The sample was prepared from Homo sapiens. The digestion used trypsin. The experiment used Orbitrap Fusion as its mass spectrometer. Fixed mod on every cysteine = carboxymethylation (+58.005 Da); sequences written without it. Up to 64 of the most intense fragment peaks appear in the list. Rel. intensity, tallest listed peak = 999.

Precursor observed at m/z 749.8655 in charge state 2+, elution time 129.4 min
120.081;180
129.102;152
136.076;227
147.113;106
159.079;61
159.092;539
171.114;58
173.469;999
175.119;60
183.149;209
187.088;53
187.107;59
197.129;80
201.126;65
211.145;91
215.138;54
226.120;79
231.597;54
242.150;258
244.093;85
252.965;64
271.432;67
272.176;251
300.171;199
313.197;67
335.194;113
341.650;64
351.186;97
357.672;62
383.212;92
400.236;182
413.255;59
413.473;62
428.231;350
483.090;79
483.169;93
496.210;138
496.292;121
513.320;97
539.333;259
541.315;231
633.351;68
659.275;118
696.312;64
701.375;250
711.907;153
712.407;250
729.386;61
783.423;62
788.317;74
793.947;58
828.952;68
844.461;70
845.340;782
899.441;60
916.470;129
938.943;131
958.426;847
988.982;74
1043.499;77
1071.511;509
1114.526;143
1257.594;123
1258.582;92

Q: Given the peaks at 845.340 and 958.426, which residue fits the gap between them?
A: Gap of 113.086 observed, consistent with residue mass 113.084 for leucine or isoleucine (L/I).

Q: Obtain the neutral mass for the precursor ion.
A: Neutral mass: 1497.716 Da; formula: (m/z − 1.00728) × 2.

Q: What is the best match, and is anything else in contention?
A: GALWILGEYCSTK
Confidence in the match: high, 99%

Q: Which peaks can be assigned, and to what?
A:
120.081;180 unknown
129.102;152 y1-H2O
136.076;227 imm. Y
147.113;106 y1
159.079;61 unknown
159.092;539 imm. W
171.114;58 internal LG
173.469;999 unknown
175.119;60 unknown
183.149;209 unknown
187.088;53 unknown
187.107;59 unknown
197.129;80 unknown
201.126;65 unknown
211.145;91 unknown
215.138;54 unknown
226.120;79 unknown
231.597;54 unknown
242.150;258 b3
244.093;85 unknown
252.965;64 unknown
271.432;67 unknown
272.176;251 internal LW-CO
300.171;199 internal LW
313.197;67 unknown
335.194;113 y3
341.650;64 unknown
351.186;97 unknown
357.672;62 unknown
383.212;92 unknown
400.236;182 a4
413.255;59 internal LWI
413.473;62 unknown
428.231;350 b4
483.090;79 unknown
483.169;93 unknown
496.210;138 y4
496.292;121 unknown
513.320;97 a5
539.333;259 unknown
541.315;231 b5
633.351;68 unknown
659.275;118 y5
696.312;64 unknown
701.375;250 unknown
711.907;153 unknown
712.407;250 unknown
729.386;61 unknown
783.423;62 unknown
788.317;74 y6
793.947;58 unknown
828.952;68 unknown
844.461;70 unknown
845.340;782 y7
899.441;60 unknown
916.470;129 unknown
938.943;131 unknown
958.426;847 y8
988.982;74 unknown
1043.499;77 unknown
1071.511;509 y9
1114.526;143 unknown
1257.594;123 y10
1258.582;92 unknown

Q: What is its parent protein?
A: Coatomer subunit beta (COPB1, P53618), residues 457 to 469.

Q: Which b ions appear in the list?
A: b3, b4 and b5.